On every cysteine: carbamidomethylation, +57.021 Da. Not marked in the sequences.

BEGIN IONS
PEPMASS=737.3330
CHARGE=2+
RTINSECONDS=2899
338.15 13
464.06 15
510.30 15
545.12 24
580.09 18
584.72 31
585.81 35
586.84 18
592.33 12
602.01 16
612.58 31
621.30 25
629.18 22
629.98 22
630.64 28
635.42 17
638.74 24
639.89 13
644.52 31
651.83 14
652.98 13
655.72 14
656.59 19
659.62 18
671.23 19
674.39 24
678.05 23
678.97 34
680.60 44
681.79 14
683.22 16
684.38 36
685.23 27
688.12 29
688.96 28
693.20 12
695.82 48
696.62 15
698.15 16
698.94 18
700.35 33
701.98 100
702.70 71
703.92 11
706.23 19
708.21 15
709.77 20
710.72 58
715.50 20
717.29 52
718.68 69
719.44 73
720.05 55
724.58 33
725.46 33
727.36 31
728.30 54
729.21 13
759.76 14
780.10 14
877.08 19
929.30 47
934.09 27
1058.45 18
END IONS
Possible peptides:
  ITNSESDFGNAYR [99%]
Chemical formula: C62H92N18O24 | Mass error: -1.2 ppm | Share of listed intensity explained: 11% | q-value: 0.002 | From protein: Apolipophorins (PMACD_LOCUS13345, A0A821WLS8) | Residues the ladder does not order: I1-S4, S6-D7, G9-A11, Y12-R13
Ions assigned: 338.15 (y2), 545.12 (b5), 580.09 (y5), 727.36 (y6), 728.30 (precursor-18^2+), 929.30 (y8), 1058.45 (y9)

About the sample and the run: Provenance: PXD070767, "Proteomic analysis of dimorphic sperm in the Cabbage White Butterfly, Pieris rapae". Species: Pieris rapae rapae. Sample conditions: health: wild-caught adult male. Protease: trypsin. Setup: Orbitrap Fusion Lumos, CID. Expect fragment mass errors of up to 0.5 m/z.